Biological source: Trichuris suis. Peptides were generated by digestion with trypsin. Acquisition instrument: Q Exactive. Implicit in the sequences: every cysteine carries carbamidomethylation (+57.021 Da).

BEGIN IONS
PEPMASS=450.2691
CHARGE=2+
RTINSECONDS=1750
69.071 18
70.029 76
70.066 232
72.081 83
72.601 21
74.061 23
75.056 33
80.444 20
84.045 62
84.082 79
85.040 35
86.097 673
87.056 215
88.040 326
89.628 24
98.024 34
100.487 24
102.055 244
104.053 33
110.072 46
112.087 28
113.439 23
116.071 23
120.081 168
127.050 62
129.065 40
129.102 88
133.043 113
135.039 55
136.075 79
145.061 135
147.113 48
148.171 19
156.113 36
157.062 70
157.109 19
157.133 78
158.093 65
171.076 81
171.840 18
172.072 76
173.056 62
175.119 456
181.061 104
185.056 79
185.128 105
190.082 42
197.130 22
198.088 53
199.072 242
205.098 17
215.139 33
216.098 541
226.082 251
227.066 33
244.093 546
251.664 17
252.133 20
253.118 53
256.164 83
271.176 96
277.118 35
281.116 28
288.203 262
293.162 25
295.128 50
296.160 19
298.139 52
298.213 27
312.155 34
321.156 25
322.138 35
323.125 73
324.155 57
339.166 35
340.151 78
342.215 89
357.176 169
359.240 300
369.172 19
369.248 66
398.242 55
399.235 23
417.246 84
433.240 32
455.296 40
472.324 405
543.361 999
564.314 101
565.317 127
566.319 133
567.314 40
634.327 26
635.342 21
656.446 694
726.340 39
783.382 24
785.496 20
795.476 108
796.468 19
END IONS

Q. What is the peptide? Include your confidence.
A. NELALAIR - high

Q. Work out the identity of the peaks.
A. 175.119 -> y1; 288.203 -> y2; 359.240 -> y3; 472.324 -> y4; 543.361 -> y5; 656.446 -> y6; 244.093 -> b2; 357.176 -> b3; 157.109 -> y1-H2O; 158.093 -> y1-NH3; 271.176 -> y2-NH3; 342.215 -> y3-NH3; 455.296 -> y4-NH3; 226.082 -> b2-H2O; 227.066 -> b2-NH3; 339.166 -> b3-H2O; 340.151 -> b3-NH3; 87.056 -> a1; 216.098 -> a2; 157.133 -> internal LA-CO; 185.128 -> internal LA; 256.164 -> internal ALA; 298.213 -> internal LAL; 369.248 -> internal LALA; 84.045 -> immonium E-H2O; 86.097 -> immonium L/I; 102.055 -> immonium E; 112.087 -> immonium R-NH3

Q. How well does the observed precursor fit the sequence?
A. The calculated value is m/z 450.2691, and the resulting error is 0.0 ppm.

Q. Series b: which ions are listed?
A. b2 and b3.

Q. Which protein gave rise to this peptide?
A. Intermediate filament tail domain protein (M513_03707, A0A085NGU4), residues 314 to 321.